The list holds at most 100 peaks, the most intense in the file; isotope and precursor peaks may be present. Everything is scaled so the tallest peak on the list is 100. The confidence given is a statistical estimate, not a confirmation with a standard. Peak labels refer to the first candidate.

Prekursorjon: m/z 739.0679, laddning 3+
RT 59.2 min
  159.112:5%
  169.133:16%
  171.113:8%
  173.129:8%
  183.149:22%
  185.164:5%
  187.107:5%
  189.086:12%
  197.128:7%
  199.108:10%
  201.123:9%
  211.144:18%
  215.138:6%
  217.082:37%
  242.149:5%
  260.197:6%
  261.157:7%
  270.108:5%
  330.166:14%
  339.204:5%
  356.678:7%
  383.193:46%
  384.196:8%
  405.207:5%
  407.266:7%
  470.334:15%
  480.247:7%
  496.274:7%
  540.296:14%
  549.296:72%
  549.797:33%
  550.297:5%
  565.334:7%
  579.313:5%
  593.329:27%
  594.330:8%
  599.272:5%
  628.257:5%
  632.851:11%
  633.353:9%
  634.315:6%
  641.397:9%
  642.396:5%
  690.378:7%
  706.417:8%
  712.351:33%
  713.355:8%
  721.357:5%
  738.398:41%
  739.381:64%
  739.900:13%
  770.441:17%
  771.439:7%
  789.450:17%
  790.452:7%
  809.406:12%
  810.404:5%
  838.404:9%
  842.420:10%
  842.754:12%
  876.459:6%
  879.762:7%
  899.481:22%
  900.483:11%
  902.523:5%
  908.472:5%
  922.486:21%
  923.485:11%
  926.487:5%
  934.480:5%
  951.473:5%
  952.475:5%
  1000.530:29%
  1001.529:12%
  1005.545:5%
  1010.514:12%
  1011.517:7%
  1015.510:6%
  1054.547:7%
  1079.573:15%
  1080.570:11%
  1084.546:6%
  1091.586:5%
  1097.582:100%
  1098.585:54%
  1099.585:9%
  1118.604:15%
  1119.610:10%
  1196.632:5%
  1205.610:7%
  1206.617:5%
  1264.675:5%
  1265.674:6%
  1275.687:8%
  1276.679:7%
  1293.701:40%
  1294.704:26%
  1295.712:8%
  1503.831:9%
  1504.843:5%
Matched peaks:
260.20: y2
470.33: y4
641.40: y6
770.44: y7
899.48: y8
1000.53: y9
1097.58: y10
549.30: y10^2
1293.70: y12
1503.83: y14
217.08: b2
330.17: b3
540.30: b5
712.35: b6
809.41: b7
922.49: b8
1118.60: b10
1079.57: y10-H2O
1275.69: y12-H2O
189.09: a2
169.13: int PV-CO
171.11: int PT-CO
183.15: int LP-CO
197.13: int PV
199.11: int PT
211.14: int LP
270.11: int D[Carbamidomethyl]P
383.19: int PLD[Carbamidomethyl]
407.27: int PLPV
480.25: int PLD[Carbamidomethyl]P
496.27: int LPLD[Carbamidomethyl]
593.33: int PLD[Carbamidomethyl]PL
628.26: int PTEEGN
690.38: int PLD[Carbamidomethyl]PLP
384.20: int PLD[Carbamidomethyl] 13C
549.80: y10^2 13C
550.30: y10^2 13C2
594.33: int PLD[Carbamidomethyl]PL 13C
642.40: y6 13C
713.36: b6 13C
771.44: y7 13C
810.40: b7 13C
900.48: y8 13C
923.49: b8 13C
1001.53: y9 13C
1080.57: y10-H2O 13C
1098.59: y10 13C
1099.59: y10 13C2
1119.61: b10 13C
1276.68: y12-H2O 13C
1294.70: y12 13C
1295.71: y12 13C2
1504.84: y14 13C
Possible sequences:
- SELPLD[Carbamidomethyl]PLPVPTEEGNPLLK: moderate, 70%
- something else: very weak, 30%
Neutral mass: 2214.182 Da

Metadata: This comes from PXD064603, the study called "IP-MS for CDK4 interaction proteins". Sample from Homo sapiens. enzyme=trypsin. The mass spectrometer used was Orbitrap Fusion Lumos, with HCD as the fragmentation method.